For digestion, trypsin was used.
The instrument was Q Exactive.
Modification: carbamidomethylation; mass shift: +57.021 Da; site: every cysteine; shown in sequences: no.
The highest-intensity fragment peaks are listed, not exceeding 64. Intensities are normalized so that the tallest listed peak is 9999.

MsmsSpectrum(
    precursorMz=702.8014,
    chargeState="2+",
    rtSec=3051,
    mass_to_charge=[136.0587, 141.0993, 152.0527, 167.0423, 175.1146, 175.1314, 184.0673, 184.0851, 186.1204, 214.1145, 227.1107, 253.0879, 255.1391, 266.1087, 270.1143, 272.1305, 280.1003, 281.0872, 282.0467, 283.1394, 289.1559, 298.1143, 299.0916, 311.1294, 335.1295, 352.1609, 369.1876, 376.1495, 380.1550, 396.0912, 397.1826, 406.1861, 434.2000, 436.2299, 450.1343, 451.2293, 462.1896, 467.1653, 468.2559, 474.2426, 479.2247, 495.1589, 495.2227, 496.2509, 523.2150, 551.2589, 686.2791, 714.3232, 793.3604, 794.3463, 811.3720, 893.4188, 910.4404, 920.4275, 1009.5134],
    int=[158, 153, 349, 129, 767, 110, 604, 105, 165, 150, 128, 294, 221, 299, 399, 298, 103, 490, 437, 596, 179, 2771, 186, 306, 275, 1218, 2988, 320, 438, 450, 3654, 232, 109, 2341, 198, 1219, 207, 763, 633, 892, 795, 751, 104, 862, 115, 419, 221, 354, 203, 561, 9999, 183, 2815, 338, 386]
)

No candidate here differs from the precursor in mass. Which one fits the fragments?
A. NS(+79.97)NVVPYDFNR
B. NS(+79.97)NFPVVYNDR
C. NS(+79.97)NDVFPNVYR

Answer: A, NS(+79.97)NVVPYDFNR. Matched b and y ions stand at 10 for A, 3 for B and 3 for C.

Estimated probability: 99%
Fragment matches:
- y6, 811.3720
- b4-98, 397.1826
- y7, 910.4404
- b3-98, 298.1143
- y3, 436.2299
- b5-98, 496.2509
- a4, 467.1653
- b4, 495.1589
- y6-17, 794.3463
- b3, 396.0912
- b2, 282.0467
- y4, 551.2589
- y8, 1009.5134
- y5, 714.3232
- int PYD, 376.1495
- y2-17, 272.1305
- y6^2, 406.1861
- y6-18, 793.3604
- y7-17, 893.4188
- int PYDF, 523.2150